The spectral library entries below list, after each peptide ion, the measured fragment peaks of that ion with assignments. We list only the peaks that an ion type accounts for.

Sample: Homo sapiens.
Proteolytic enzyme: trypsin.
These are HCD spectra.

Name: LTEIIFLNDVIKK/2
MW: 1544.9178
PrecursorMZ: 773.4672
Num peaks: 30
120.081 16 immonium F
129.102 8 y1-H2O
130.087 6 y1-NH3
147.113 9 y1
187.144 18 a2
197.128 48 b2-H2O
215.139 32 b2
227.177 4 internal-II
231.097 9 internal-TE
242.187 4 internal-IK
243.133 8 internal-EI
257.197 4 y2-H2O
261.161 4 internal-IF
275.208 10 y2
326.170 64 b3-H2O
344.181 77 b3
356.218 7 internal-EII
457.265 48 b4
487.361 6 y4
570.347 8 b5
601.880 8 y10^2
666.403 18 y11^2
716.429 25 y6
716.921 10 y12^2
717.427 26 b6
829.509 35 y7
976.586 100 y8
1089.667 80 y9
1202.756 24 y10
1331.797 18 y11
Conf.: 99%